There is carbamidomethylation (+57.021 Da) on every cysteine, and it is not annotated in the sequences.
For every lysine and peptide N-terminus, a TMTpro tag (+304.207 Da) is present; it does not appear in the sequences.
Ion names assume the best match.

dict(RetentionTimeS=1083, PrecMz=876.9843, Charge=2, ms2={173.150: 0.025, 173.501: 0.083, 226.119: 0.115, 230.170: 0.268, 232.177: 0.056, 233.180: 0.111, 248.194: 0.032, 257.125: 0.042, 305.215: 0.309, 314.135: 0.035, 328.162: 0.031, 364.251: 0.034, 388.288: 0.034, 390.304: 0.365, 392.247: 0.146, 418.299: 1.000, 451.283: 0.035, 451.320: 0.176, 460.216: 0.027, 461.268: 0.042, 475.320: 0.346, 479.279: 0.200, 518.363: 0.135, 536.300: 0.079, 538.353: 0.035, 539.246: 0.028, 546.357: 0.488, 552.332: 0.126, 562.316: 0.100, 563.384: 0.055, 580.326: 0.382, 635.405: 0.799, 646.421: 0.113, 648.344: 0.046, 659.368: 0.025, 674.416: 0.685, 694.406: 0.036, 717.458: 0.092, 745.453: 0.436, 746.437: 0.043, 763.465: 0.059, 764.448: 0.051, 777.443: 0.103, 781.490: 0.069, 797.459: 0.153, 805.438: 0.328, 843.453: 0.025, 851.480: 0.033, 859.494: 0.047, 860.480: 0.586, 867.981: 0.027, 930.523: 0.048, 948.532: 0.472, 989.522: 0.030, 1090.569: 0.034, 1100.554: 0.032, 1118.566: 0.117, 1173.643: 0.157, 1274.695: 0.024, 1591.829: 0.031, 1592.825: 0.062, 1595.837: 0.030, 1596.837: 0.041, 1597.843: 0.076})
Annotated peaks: 451.320 y1 +K; 538.353 y2 +S; 635.405 y3 +P; 764.448 y4 +E; 851.480 y5 +S; 948.532 y6 +P; 1173.643 y8 +PQ; 1274.695 y9 +T; 392.247 b1 +S; 479.279 b2 +S; 580.326 b3 +T; 805.438 b5 +PQ; 989.522 b7 +PS; 1118.566 b8 +E; 746.437 y4-H2O; 930.523 y6-H2O; 461.268 b2-H2O; 562.316 b3-H2O; 659.368 b4-H2O; 1100.554 b8-H2O; 364.251 a1; 451.283 a2; 552.332 a3; 777.443 a5; 1090.569 a8; 867.981 p-H2O++; 314.135 int. PSE; 539.246 int. PQPSE; 305.215 intact tag
Suggested sequence: SSTPQPSEPSK
P(correct): 99%
Next best: n/a
Formula: C63[13C]14H127N15[15N]4O26
Intensity explained: 40%
Bond coverage: 9 of 10
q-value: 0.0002

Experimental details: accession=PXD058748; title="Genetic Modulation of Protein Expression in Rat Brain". Origin (species): Rattus norvegicus. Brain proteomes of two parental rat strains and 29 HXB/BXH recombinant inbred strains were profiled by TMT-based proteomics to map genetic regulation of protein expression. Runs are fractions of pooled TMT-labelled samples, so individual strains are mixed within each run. Recorded for this sample: material: whole brain. Proteolysis: trypsin. MS instrument: Orbitrap Fusion | fragmentation: HCD.